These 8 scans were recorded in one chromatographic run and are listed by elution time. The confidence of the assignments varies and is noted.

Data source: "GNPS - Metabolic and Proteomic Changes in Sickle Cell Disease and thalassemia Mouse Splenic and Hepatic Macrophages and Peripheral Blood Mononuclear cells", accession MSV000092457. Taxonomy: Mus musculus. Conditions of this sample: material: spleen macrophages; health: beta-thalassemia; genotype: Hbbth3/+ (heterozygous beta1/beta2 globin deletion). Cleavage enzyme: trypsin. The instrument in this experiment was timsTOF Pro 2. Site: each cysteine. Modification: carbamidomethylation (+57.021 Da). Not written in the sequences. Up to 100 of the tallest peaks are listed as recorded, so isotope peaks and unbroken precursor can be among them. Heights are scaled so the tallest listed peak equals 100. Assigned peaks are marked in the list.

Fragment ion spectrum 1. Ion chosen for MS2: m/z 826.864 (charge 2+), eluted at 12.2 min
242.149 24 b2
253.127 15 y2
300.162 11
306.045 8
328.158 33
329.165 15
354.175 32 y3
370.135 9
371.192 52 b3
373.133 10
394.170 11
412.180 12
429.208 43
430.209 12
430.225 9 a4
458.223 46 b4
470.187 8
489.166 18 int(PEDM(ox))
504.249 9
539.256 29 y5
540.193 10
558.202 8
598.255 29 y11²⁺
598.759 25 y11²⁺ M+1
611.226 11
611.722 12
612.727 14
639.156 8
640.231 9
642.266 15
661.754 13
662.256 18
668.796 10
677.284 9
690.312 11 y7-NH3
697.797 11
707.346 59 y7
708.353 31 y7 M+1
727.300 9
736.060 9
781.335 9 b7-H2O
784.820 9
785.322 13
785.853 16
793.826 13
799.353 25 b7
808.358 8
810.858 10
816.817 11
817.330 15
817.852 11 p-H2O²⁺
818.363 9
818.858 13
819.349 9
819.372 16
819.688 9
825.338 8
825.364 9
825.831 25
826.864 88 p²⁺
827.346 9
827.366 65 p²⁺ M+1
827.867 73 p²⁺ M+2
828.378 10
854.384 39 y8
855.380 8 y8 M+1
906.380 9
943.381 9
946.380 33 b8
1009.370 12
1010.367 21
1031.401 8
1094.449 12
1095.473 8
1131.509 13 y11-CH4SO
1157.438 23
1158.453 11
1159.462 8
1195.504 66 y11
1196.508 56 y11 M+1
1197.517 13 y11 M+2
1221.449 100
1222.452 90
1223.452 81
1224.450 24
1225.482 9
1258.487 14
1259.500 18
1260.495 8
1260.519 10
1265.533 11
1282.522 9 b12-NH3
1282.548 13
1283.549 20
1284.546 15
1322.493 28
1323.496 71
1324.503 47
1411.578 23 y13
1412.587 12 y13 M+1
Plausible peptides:
#1 LQESPEDM(ox)PAGQTPH [99%]
Modifications: oxidation on M8; Chemical formula: C68H105N19O27S; Bond coverage: 8 of 14

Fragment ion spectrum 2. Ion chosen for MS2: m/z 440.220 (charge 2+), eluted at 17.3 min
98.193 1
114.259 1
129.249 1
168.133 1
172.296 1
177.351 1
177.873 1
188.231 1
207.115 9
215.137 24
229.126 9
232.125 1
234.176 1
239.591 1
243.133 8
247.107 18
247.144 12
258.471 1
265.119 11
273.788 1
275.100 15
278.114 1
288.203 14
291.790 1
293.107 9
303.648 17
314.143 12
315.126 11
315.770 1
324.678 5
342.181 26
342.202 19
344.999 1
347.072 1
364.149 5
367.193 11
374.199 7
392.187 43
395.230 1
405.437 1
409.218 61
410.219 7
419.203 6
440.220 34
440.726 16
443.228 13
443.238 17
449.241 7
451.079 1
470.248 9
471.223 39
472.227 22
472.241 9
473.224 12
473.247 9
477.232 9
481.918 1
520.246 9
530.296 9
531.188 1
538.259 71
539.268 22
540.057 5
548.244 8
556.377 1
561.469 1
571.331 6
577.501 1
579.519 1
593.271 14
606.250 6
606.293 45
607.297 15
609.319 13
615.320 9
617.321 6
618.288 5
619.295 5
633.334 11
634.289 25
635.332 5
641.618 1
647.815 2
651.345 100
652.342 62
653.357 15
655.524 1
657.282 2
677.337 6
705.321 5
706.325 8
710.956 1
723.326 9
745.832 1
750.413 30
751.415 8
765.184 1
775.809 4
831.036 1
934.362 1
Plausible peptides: none found

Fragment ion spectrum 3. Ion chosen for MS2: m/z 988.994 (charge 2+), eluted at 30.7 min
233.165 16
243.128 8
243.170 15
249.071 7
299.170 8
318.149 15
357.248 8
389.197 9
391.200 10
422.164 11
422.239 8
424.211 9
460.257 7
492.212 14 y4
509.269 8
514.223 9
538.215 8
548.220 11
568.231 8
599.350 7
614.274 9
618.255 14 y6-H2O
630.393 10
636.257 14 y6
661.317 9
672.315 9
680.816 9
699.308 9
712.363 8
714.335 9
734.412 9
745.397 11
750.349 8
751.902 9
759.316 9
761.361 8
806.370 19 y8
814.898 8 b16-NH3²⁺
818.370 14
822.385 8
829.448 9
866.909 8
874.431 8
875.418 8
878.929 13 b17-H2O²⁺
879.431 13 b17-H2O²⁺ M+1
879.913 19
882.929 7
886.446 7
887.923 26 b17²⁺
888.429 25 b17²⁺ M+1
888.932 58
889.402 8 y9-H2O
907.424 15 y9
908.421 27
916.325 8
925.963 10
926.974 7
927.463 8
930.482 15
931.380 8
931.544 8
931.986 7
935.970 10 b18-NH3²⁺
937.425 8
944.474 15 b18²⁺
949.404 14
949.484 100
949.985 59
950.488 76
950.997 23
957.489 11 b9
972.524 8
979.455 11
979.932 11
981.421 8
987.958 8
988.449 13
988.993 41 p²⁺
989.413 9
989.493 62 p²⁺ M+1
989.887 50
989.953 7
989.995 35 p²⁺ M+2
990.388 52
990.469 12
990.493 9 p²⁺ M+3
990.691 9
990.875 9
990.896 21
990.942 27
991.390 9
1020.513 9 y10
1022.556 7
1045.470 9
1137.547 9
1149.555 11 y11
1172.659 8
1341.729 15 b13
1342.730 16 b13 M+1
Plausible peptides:
#1 IKEEGTGIELTGIGSCEIA [90%]
Modifications: only the fixed ones; Chemical formula: C83H141N21O32S; Bond coverage: 8 of 18

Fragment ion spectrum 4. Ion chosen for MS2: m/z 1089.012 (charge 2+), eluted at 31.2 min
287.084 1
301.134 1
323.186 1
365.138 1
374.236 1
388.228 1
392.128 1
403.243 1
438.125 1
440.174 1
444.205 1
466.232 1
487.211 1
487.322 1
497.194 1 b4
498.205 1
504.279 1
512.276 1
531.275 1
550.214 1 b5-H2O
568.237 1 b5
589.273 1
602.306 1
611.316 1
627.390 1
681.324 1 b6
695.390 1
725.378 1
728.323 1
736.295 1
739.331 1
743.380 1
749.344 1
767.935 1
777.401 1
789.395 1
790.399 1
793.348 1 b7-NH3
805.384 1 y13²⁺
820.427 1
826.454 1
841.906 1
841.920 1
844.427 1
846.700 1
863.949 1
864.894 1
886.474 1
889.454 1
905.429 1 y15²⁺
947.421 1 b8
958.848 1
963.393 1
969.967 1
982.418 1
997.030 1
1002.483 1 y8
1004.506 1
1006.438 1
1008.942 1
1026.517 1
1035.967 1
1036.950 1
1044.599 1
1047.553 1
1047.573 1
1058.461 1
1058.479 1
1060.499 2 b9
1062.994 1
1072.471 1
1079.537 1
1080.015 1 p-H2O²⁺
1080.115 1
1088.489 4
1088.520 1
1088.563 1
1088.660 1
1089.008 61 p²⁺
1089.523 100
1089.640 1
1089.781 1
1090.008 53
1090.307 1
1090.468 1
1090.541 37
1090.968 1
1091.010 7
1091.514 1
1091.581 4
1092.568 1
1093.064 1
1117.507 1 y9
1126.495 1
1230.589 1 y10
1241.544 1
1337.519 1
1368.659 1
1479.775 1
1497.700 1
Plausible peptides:
#1 (pyro)-EQQEAIEHIDEVQNEIDR [40%]
#2 anything else [60%]

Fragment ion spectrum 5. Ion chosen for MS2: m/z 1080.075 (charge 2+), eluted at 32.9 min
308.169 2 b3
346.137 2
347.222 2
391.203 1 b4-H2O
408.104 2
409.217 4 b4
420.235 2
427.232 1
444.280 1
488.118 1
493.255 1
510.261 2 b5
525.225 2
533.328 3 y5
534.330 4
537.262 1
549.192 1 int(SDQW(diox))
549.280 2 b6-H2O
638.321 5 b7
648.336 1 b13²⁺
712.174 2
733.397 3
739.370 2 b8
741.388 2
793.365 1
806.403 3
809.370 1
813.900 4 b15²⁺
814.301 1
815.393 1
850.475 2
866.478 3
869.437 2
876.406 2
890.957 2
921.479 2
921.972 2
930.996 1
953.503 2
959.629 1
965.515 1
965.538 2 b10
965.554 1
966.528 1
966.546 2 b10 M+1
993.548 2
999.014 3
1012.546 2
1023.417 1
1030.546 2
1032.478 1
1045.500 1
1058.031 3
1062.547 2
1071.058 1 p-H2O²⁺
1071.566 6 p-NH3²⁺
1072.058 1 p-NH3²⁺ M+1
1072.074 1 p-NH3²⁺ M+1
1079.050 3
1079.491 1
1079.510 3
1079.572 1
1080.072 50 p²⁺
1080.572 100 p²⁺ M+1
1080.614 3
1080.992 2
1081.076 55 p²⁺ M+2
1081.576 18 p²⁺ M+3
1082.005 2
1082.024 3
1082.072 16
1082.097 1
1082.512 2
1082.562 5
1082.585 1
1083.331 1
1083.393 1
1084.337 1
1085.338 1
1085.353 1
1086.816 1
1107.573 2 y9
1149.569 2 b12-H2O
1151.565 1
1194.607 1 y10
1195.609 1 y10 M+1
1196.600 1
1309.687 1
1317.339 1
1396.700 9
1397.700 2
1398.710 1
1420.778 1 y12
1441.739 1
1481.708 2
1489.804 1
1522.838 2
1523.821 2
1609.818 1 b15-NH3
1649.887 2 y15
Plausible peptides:
#1 HGLTTGATLISDQW(diox)LLTTAK [85%]
#2 anything else [15%]
Modifications: dioxidation on W14; Chemical formula: C95H155N25O32; Bond coverage: 9 of 19

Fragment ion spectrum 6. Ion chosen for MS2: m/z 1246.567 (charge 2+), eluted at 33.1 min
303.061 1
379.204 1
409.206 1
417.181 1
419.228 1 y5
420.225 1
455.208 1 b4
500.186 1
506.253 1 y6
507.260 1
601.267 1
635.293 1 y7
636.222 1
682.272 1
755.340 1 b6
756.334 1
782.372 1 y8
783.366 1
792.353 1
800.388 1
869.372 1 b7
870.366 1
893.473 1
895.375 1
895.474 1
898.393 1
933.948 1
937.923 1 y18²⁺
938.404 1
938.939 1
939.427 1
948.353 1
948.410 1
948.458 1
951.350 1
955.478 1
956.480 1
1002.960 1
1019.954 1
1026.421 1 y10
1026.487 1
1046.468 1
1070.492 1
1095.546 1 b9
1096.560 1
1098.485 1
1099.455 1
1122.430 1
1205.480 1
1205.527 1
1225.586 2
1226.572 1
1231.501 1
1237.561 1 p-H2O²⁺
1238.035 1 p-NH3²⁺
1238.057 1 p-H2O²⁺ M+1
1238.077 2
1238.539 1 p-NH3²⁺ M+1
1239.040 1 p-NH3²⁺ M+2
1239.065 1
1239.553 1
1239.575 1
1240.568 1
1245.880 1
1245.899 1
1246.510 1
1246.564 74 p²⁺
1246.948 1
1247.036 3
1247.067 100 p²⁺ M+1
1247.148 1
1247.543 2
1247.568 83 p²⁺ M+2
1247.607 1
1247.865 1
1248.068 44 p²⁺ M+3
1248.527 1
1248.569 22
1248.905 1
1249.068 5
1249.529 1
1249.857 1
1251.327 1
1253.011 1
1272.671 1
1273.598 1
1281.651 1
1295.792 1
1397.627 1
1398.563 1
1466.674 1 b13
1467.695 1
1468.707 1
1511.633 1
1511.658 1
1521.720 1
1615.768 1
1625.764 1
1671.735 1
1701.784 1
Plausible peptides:
#1 (pyro)-EIETYHNLLEGGQEDFESSGAGK [65%]
#2 anything else [35%]

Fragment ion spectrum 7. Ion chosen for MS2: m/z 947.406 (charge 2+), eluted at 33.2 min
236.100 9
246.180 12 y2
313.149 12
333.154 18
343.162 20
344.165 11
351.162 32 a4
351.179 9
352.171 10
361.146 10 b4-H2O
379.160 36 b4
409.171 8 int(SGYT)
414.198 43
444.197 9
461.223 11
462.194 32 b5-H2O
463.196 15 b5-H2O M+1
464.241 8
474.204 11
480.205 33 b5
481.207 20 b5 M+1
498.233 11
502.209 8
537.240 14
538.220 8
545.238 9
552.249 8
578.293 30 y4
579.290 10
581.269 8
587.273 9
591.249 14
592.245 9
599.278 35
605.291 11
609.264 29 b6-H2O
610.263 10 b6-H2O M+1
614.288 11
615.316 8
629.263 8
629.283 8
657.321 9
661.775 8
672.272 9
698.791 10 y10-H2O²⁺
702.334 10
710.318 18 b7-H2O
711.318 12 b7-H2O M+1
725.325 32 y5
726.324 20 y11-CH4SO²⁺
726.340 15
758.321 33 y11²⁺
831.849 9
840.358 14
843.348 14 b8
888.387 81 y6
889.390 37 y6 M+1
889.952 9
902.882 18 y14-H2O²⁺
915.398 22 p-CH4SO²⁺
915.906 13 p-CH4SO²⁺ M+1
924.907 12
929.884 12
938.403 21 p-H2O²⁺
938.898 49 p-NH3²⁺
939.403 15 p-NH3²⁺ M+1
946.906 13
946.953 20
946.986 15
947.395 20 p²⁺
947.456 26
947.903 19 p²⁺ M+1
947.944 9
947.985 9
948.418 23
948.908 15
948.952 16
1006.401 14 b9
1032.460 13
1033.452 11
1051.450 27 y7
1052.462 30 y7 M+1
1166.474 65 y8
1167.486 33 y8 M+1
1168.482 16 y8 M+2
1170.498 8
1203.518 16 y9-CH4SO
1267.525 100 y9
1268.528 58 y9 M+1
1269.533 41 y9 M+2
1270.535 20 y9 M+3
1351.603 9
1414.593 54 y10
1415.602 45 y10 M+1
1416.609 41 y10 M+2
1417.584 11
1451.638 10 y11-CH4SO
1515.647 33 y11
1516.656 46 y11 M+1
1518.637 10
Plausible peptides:
#1 ASGYTFTDYYM(ox)NW(diox)VK [90%]
Modifications: oxidation on M11 and dioxidation on W13; Chemical formula: C87H116N18O28S; Bond coverage: 9 of 14

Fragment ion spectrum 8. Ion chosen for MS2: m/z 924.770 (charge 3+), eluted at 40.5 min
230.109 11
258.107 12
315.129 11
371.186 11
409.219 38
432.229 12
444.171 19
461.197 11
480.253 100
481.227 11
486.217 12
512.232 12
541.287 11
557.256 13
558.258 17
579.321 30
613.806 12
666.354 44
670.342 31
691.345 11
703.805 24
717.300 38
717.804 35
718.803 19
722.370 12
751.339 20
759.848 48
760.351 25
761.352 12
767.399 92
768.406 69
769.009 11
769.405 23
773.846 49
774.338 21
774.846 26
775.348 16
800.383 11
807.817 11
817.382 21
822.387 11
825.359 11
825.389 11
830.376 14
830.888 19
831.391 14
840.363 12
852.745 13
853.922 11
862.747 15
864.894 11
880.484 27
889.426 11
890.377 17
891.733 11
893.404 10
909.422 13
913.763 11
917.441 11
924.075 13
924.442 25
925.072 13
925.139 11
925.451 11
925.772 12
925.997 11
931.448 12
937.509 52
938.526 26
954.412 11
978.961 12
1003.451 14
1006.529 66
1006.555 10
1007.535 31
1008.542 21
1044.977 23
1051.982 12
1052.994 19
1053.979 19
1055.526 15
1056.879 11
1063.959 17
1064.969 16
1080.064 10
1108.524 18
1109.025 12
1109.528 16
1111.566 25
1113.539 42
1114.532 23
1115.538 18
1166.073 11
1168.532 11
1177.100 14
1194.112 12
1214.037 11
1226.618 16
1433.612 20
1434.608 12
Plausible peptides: unassigned